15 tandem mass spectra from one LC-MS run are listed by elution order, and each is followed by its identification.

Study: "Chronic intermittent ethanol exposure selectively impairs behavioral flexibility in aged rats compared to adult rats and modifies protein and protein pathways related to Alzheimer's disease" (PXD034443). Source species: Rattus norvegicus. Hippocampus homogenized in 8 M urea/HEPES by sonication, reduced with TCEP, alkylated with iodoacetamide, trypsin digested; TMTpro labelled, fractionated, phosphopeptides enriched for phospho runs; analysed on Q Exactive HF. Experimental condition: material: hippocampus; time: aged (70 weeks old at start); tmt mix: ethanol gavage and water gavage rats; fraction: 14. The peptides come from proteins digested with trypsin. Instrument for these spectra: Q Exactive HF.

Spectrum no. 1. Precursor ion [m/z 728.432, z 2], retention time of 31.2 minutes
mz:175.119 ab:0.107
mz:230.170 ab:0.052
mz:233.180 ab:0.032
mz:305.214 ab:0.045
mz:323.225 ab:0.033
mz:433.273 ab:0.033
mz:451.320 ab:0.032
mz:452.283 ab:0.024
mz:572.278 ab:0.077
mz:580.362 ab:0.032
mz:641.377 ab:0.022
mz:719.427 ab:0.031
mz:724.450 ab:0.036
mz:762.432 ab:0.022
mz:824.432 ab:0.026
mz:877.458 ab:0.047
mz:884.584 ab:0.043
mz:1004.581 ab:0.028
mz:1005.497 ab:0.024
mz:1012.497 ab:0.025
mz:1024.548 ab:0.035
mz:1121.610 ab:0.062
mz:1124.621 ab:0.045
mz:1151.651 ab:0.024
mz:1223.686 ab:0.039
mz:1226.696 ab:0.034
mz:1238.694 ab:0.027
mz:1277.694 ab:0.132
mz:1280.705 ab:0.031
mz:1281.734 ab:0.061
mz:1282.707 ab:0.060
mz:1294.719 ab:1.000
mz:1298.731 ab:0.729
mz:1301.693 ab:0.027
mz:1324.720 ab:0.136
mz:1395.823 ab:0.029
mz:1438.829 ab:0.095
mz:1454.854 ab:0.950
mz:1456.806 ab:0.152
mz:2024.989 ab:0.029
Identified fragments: 175.119 = y1, 572.278 = y5, 1281.734 = b6, 305.214 = tag ion, 884.584 = b2, 719.427 = parent-H2O^2, 1004.581 = y6, 452.283 = b1, 641.377 = b6^2
Best match: [TMTpro]-FK[TMTpro]PGQDR (prob. 0.90)
Bonds covered: 3 of 6
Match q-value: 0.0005
Likely also present: [TMTpro]-QTVEDEK[TMTpro], charge 2, m/z 728.91; its peaks: 451.320 = y1, 580.362 = y2, 762.432 = b4, 824.432 = y4, 877.458 = b5, 1024.548 = y6

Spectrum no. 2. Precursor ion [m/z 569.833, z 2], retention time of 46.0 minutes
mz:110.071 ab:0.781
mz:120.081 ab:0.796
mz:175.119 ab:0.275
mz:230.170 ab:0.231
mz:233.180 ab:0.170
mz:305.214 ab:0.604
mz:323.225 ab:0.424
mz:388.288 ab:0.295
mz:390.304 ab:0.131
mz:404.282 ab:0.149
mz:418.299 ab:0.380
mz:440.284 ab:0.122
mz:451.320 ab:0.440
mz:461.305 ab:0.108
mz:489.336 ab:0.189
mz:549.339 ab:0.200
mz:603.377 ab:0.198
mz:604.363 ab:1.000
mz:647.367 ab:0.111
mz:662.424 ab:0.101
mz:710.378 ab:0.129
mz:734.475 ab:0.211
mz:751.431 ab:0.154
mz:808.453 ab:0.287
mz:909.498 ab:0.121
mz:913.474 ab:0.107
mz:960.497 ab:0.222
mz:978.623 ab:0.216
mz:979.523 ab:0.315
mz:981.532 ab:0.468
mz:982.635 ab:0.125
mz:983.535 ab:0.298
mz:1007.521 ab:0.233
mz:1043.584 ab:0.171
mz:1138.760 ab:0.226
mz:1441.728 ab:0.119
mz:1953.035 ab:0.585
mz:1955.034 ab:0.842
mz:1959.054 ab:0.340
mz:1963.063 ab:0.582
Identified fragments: 305.214 = tag ion, 418.299 = b1, 175.119 = y1, 549.339 = b2, 390.304 = a1, 662.424 = b3
Best match: [TMTpro]-LMISNTR (prob. 0.90)
Bonds covered: 4 of 6
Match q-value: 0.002

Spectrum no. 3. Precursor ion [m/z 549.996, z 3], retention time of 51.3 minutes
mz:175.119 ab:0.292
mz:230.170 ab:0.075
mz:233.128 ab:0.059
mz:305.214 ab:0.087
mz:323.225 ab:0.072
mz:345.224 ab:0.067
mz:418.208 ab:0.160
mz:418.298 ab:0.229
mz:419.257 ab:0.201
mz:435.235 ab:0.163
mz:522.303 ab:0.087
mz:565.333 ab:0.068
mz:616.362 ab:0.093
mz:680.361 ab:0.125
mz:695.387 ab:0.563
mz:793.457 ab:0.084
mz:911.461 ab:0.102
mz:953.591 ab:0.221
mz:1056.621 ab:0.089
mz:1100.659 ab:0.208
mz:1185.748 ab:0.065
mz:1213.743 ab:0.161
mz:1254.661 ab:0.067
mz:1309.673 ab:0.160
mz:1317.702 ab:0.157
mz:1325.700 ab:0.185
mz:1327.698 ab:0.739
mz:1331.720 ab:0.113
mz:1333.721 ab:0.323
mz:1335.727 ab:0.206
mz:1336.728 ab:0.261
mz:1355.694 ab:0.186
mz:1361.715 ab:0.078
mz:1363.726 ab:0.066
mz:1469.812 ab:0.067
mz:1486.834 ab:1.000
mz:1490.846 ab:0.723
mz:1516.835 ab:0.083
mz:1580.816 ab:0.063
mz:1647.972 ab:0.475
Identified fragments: 695.387 = y5, 1647.972 = parent, 175.119 = y1, 953.591 = b3, 1100.659 = b4, 435.235 = y3, 1213.743 = b5, 418.208 = y3-NH3, 911.461 = y7, 305.214 = tag ion, 1185.748 = a5
Best match: [TMTpro]-K[TMTpro]TDFIPYR (prob. 0.99)
Bonds covered: 5 of 7
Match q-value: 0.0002

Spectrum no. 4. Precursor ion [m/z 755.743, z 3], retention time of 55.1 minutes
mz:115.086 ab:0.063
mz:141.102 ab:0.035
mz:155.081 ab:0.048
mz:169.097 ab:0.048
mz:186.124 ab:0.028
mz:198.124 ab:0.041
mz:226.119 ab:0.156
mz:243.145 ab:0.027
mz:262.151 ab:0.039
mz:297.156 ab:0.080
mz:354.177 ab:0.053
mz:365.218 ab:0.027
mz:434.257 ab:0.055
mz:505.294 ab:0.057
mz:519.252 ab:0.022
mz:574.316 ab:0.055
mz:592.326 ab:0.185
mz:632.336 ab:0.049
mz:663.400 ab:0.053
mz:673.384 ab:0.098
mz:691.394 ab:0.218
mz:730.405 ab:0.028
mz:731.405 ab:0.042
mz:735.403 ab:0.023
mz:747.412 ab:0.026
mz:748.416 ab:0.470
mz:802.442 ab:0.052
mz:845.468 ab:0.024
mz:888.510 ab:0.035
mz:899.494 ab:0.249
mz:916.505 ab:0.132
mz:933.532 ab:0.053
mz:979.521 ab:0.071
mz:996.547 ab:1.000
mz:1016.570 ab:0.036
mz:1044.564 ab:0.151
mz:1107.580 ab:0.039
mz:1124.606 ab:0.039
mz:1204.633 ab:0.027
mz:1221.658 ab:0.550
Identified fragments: 996.547 = y9, 1221.658 = y11, 748.416 = b5, 899.494 = y8, 691.394 = b4, 592.326 = b3, 226.119 = internal QP, 1044.564 = b8, 916.505 = b7, 673.384 = b4-H2O, 297.156 = internal PAQ, 979.521 = y9-NH3, 505.294 = b2, 434.257 = b1, 574.316 = b3-H2O, 663.400 = a4, 354.177 = internal QPQ, 802.442 = y7, 632.336 = y5, 155.081 = internal GP, 169.097 = internal PA, 731.405 = y6, 198.124 = internal QP-CO, 1107.580 = y10-NH3, 1124.606 = y10, 262.151 = y2, 1016.570 = a8, 888.510 = a7, 141.102 = internal PA-CO, 730.405 = b5-H2O, 1204.633 = y11-NH3, 365.218 = internal PPAV, 845.468 = b6, 519.252 = y4
Best match: [TMTpro]-EASVGPAQPQPPAVIQESR (prob. 0.99)
Bonds covered: 16 of 18
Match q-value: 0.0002

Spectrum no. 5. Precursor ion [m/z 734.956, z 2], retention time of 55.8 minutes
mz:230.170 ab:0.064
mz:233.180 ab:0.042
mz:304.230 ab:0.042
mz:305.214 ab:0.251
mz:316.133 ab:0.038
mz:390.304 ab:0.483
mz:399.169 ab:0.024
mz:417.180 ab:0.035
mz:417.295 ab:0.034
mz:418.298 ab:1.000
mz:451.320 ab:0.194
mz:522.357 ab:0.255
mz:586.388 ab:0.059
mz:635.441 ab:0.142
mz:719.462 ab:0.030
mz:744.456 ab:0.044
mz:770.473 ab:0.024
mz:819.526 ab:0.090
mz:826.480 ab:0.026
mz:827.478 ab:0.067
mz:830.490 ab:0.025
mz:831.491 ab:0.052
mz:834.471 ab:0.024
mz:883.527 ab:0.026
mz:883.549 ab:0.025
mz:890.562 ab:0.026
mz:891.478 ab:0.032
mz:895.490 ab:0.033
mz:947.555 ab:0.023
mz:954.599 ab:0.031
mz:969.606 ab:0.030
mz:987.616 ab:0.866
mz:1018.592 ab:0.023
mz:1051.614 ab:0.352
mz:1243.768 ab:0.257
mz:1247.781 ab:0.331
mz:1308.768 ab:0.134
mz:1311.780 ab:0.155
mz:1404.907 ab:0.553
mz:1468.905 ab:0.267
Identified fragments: 418.298 = b1, 987.616 = y7-CH4SO, 390.304 = a1, 1051.614 = y7, 1468.905 = parent, 522.357 = y2, 305.214 = tag ion, 451.320 = y1, 635.441 = y3, 819.526 = y5-CH4SO, 586.388 = b3, 316.133 = internal PAM[Oxidation], 417.180 = internal PAM[Oxidation]T, 954.599 = b7-CH4SO, 719.462 = y4-NH3, 883.527 = y5, 890.562 = y6-CH4SO, 834.471 = b5, 770.473 = b5-CH4SO, 1018.592 = b7, 947.555 = b6
Best match: [TMTpro]-IPAM[Oxidation]TIAK[TMTpro] (prob. 0.99)
Bonds covered: 5 of 7
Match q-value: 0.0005

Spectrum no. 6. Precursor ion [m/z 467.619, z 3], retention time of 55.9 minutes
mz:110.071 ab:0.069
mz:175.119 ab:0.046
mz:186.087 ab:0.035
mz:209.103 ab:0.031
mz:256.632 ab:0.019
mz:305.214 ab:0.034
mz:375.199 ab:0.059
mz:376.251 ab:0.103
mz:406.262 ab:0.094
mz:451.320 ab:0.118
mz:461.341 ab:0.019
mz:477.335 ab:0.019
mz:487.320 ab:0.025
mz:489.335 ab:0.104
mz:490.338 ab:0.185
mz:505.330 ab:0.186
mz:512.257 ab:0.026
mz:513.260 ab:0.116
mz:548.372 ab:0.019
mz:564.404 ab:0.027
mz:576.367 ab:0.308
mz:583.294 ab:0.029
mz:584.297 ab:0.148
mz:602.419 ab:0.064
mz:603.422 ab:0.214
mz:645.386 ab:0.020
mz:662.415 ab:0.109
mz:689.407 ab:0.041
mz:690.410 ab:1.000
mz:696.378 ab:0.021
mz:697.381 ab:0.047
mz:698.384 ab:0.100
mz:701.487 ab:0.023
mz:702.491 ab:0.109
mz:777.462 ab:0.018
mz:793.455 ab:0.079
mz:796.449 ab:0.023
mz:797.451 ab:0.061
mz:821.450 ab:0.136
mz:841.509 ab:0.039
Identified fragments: 690.410 = b4, 576.367 = b3, 505.330 = b2, 451.320 = y1, 662.415 = a4, 406.262 = b1, 186.087 = internal AN, 305.214 = tag ion, 564.404 = y2, 487.320 = b2-H2O, 548.372 = a3, 477.335 = a2
Best match: [TMTpro]-TVANM[Oxidation]IK[TMTpro] (prob. 0.99)
Bonds covered: 6 of 6
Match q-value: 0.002
Likely also present: [TMTpro]-ALIVLAHAER, charge 3, m/z 466.29; its peaks: 175.119 = y1, 375.199 = y3, 489.335 = b2, 512.257 = y4, 583.294 = y5, 602.419 = b3, 696.378 = y6, 701.487 = b4

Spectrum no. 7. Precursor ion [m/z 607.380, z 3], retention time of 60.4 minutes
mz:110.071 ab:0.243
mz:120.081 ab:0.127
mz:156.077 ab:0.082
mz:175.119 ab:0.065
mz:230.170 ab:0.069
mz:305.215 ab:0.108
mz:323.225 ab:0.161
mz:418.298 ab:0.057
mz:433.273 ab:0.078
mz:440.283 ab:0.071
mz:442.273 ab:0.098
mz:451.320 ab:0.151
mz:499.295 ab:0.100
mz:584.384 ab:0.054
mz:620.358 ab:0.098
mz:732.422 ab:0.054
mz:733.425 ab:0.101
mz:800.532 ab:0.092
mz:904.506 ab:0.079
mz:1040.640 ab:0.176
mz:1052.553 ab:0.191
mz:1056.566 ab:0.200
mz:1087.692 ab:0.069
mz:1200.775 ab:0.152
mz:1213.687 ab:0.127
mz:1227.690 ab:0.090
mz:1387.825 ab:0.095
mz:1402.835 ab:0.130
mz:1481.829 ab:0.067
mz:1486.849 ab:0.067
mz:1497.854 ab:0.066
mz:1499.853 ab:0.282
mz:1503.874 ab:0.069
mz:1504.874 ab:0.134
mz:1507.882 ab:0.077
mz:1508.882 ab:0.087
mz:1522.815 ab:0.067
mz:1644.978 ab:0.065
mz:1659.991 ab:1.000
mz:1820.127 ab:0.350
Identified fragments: 1820.127 = parent, 1200.775 = y9, 451.320 = y1, 1402.835 = y11, 305.215 = tag ion, 620.358 = b3, 800.532 = y4-NH3, 904.506 = b7, 1087.692 = y8, 418.298 = b1
Best match: [TMTpro]-ISDLGGGVPLRK[TMTpro] (prob. 0.99)
Bonds covered: 5 of 11
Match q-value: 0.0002

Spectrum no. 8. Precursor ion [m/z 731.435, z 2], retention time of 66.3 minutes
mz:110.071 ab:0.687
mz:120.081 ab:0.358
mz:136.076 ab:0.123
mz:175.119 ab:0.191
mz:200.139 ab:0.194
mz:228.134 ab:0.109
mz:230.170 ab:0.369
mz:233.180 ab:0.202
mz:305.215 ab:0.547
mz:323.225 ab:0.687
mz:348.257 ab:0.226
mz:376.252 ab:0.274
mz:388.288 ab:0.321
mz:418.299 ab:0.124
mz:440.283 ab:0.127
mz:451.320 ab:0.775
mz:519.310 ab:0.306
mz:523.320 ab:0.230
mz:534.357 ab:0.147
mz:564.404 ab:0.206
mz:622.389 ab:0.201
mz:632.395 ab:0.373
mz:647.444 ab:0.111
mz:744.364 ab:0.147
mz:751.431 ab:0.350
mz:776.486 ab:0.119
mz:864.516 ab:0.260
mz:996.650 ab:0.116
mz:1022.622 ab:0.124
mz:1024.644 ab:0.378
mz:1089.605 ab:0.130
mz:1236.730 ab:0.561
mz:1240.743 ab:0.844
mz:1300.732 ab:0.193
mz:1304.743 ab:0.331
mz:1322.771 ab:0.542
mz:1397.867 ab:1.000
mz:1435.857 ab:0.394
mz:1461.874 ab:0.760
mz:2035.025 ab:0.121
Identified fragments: 451.320 = y1, 305.215 = tag ion, 120.081 = Imm-F, 751.431 = b4, 376.252 = b1, 864.516 = b5, 523.320 = b2, 348.257 = a1, 622.389 = b3, 534.357 = y2-CH4SO, 1022.622 = y6-CH4SO, 776.486 = y4-CH4SO, 647.444 = y3-CH4SO
Best match: [TMTpro]-AFVELM[Oxidation]K[TMTpro] (prob. 0.99)
Bonds covered: 6 of 6
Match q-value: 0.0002

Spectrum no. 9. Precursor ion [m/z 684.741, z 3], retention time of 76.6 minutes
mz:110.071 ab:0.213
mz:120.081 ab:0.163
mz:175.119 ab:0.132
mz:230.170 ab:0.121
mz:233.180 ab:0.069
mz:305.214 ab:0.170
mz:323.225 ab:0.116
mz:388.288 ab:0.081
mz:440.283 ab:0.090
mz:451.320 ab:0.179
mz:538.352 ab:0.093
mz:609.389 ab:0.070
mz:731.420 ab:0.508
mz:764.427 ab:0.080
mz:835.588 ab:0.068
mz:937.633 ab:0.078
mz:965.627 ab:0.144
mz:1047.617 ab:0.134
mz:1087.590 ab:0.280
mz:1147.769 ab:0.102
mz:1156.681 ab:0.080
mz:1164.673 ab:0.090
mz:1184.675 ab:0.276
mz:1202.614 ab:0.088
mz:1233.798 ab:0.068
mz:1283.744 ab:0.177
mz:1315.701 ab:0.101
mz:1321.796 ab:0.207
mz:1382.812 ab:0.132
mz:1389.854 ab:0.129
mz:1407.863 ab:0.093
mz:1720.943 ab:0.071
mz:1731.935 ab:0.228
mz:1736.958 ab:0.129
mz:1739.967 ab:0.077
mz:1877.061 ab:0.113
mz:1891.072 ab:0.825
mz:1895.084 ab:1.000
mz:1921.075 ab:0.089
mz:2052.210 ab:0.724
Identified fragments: 2052.210 = parent, 731.420 = y6, 1087.590 = y9, 1321.796 = b6, 305.214 = tag ion, 965.627 = b3, 175.119 = y1, 1315.701 = y11, 1202.614 = y10, 937.633 = a3
Best match: [TMTpro]-K[TMTpro]LDQLDWTVGLR (prob. 0.90)
Bonds covered: 5 of 11
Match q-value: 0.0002

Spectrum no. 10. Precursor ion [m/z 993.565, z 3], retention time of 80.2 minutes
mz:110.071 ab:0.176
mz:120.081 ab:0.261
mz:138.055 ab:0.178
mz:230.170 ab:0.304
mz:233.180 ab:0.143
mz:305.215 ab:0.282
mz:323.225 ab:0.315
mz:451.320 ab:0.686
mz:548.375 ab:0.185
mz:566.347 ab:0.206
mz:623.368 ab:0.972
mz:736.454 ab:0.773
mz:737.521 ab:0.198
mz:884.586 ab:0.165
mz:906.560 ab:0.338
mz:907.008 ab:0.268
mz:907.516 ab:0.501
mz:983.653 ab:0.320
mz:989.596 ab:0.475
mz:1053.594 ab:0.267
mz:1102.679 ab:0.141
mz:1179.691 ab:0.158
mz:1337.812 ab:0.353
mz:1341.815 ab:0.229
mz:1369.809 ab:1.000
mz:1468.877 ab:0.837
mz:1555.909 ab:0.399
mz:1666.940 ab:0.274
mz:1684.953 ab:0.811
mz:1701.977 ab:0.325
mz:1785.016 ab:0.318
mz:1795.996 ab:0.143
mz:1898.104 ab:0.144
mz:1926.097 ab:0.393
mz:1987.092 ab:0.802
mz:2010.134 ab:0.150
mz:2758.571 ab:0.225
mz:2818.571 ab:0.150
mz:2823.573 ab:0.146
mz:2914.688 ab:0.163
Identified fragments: 1369.809 = b8, 623.368 = y3, 1468.877 = b9, 1684.953 = b11, 736.454 = y4, 451.320 = y1, 907.516 = b12^2 M+1, 989.596 = y7-CH4SO, 1555.909 = b10, 1926.097 = b13, 906.560 = y6, 983.653 = b3, 305.215 = tag ion, 1666.940 = b11-H2O, 907.008 = b12^2, 1053.594 = y7, 120.081 = Imm-F, 1341.815 = a8, 566.347 = y2, 737.521 = b1, 884.586 = b2, 1898.104 = a13, 1795.996 = b12-NH3, 1102.679 = y8-CH4SO
Best match: [TMTpro]-K[TMTpro]FVGGSGQVSEQIM[Oxidation]GLLGDK[TMTpro] (prob. 0.99)
Bonds covered: 14 of 19
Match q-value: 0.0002

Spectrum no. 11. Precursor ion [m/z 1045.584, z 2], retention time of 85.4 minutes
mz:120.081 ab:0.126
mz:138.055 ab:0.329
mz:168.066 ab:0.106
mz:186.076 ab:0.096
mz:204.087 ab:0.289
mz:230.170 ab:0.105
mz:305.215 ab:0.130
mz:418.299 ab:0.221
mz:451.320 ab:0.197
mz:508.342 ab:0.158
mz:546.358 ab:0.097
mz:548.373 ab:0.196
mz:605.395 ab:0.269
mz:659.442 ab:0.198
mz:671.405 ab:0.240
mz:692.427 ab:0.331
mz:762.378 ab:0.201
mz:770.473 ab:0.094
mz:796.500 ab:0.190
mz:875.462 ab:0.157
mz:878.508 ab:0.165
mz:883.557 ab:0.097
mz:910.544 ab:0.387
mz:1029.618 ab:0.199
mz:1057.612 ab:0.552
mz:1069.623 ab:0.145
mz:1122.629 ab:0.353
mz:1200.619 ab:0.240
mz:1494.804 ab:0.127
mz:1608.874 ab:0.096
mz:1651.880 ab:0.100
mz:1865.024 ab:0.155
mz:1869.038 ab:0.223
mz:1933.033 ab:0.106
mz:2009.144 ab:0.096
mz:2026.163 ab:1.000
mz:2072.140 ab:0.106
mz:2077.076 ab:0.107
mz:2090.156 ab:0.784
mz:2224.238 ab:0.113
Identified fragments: 2090.156 = parent, 671.405 = y3, 418.299 = b1, 451.320 = y1, 508.342 = y2, 1069.623 = y7, 305.215 = tag ion, 883.557 = y5, 1608.874 = y12-CH4SO, 770.473 = y4
Best match: [TMTpro]-IWNGM[Oxidation]VGELVYGK[TMTpro] (prob. 0.90)
Bonds covered: 7 of 12
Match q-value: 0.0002
Likely also present: [TMTpro]-QLLHNFPPDQLTSSGAPFWSGPK[TMTpro], charge 3, m/z 1044.90; its peaks: 546.358 = b2, 548.373 = y2, 605.395 = y3, 659.442 = b3, 692.427 = y4, 796.500 = b4, 878.508 = y5, 910.544 = b5, 1057.612 = b6, 1122.629 = y7, 1494.804 = b10

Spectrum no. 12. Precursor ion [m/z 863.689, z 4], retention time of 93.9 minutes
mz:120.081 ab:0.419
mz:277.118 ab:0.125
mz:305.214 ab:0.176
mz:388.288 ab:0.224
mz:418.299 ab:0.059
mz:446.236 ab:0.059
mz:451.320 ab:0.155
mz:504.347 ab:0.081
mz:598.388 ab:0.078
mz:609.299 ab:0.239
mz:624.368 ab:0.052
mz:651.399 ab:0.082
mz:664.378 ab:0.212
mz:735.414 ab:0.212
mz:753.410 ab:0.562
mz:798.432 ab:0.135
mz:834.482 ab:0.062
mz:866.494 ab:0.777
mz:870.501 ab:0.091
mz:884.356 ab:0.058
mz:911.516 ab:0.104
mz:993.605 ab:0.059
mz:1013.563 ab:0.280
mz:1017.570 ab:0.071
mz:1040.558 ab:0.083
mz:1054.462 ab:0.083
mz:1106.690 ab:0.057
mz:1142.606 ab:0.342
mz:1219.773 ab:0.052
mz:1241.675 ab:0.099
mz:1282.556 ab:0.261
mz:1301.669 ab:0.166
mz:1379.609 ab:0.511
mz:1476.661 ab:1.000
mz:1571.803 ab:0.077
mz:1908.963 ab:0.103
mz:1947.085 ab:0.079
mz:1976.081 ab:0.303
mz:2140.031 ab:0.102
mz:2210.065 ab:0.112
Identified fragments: 1476.661 = y13, 866.494 = b5, 753.410 = b4, 1379.609 = y12, 120.081 = Imm-F, 1142.606 = b7, 1976.081 = b12, 1013.563 = b6, 1282.556 = y11, 609.299 = y5, 664.378 = internal C[Carbamidomethyl]AK[TMTpro], 735.414 = internal AC[Carbamidomethyl]AK[TMTpro], 305.214 = tag ion, 277.118 = internal FE, 1908.963 = y14, 2140.031 = y16, 1241.675 = b8, 1054.462 = y9, 504.347 = internal AK[TMTpro], 446.236 = y4, 884.356 = y7, 624.368 = b3
Best match: [TMTpro]-AFTELFEVAC[Carbamidomethyl]AK[TMTpro]PPPMGLC[Carbamidomethyl]DYPSSR (prob. 0.99)
Bonds covered: 15 of 24
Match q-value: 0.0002

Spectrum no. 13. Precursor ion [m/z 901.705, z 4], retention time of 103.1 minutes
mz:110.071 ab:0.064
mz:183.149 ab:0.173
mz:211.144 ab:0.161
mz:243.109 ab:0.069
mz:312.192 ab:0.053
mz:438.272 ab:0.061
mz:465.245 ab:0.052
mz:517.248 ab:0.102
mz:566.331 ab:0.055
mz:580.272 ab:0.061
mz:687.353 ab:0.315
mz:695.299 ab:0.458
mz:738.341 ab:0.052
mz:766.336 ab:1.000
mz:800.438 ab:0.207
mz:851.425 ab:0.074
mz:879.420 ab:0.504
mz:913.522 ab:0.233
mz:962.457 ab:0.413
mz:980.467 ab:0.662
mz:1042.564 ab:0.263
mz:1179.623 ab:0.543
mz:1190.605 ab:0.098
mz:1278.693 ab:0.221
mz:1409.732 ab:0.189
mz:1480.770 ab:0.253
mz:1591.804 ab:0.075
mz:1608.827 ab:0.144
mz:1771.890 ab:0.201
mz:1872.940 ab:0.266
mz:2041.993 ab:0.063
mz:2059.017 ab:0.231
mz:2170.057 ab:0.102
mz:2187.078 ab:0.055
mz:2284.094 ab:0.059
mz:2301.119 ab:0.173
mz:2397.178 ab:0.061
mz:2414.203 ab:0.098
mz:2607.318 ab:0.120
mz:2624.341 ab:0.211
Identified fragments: 766.336 = b4, 980.467 = b6, 1179.623 = y10, 879.420 = b5, 695.299 = b3, 962.457 = b6-H2O, 687.353 = y6, 1872.940 = y16, 1042.564 = y9, 1480.770 = y13, 913.522 = y8, 2059.017 = y17, 1278.693 = y11, 2624.341 = y22, 800.438 = y7, 1771.890 = y15, 1409.732 = y12, 183.149 = internal PL-CO, 2301.119 = y19, 211.144 = internal PL, 1608.827 = y14, 2607.318 = y22-NH3, 517.248 = y4, 2170.057 = y18-NH3, 2414.203 = y20, 1190.605 = b8, 1591.804 = y14-NH3, 851.425 = a5, 243.109 = internal NQ, 110.071 = Imm-H, 2041.993 = y17-NH3, 438.272 = internal PLLN, 2397.178 = y20-NH3, 580.272 = b2, 2284.094 = y19-NH3, 566.331 = internal PLLNQ, 2187.078 = y18, 312.192 = internal ITP, 738.341 = a4, 465.245 = b1
Best match: [TMTpro]-C[Carbamidomethyl]DDAITPLLNQWTYQAMVHELLGINNNR (prob. 0.99)
Bonds covered: 22 of 27
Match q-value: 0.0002

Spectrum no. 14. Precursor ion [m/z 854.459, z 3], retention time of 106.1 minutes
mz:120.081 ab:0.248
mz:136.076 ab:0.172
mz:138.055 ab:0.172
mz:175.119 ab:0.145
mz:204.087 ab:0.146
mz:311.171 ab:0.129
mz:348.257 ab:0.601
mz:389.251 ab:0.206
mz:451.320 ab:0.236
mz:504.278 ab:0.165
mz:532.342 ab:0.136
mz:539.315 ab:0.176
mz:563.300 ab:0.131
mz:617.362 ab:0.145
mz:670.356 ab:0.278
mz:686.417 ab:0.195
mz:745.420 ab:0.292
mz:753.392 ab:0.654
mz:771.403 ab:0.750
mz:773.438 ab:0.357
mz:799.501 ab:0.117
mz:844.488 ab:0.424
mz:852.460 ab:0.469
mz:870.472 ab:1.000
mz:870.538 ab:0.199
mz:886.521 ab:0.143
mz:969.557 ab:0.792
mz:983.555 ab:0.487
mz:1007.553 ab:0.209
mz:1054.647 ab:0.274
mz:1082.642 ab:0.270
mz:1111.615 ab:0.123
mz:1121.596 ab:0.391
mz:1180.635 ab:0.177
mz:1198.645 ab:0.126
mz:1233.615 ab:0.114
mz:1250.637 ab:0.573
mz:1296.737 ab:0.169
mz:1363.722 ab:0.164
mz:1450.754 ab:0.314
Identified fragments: 870.472 = b5, 771.403 = b4, 753.392 = b4-H2O, 348.257 = a1, 1250.637 = y10, 983.555 = b6, 852.460 = b5-H2O, 844.488 = y7, 1121.596 = y9, 1450.754 = y12, 745.420 = y6, 670.356 = b3, 1007.553 = y8, 389.251 = y3, 1180.635 = b8-H2O, 539.315 = b2, 136.076 = Imm-Y, 504.278 = y4, 1363.722 = y11, 175.119 = y1, 617.362 = y5, 1198.645 = b8, 1111.615 = b7, 1233.615 = y10-NH3
Best match: [TMTpro]-AYMTVLQSIENYVQIDITR (prob. 0.99)
Bonds covered: 16 of 18
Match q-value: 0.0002

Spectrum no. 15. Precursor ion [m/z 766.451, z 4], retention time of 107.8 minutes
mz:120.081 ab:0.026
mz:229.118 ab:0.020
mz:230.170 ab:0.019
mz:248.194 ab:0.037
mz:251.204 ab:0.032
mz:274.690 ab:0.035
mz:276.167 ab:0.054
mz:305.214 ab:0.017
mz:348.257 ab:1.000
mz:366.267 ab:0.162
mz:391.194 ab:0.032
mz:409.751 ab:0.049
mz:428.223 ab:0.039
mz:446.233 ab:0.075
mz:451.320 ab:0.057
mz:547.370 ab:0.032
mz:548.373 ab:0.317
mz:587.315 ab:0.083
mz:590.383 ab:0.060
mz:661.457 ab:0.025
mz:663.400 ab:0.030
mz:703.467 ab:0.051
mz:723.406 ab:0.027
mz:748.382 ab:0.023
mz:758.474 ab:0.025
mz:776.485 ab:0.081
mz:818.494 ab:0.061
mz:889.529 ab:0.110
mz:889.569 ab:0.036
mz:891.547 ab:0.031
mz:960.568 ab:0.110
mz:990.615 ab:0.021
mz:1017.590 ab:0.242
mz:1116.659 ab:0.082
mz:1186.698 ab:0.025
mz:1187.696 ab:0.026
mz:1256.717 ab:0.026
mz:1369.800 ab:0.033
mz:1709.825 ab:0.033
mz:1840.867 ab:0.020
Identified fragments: 548.373 = y2, 1017.590 = b8, 960.568 = b7, 889.529 = b6, 1116.659 = b9, 818.494 = b5, 590.383 = b3, 451.320 = y1, 703.467 = b4, 274.690 = y2^2, 1369.800 = b12-H2O, 891.547 = y5, 1187.696 = b10, 1256.717 = b11-H2O, 661.457 = y3, 990.615 = y6, 305.214 = tag ion
Best match: [TMTpro]-TALLDAAGVASLLTTAEAVVTEIPK[TMTpro] (prob. 0.99)
Bonds covered: 13 of 24
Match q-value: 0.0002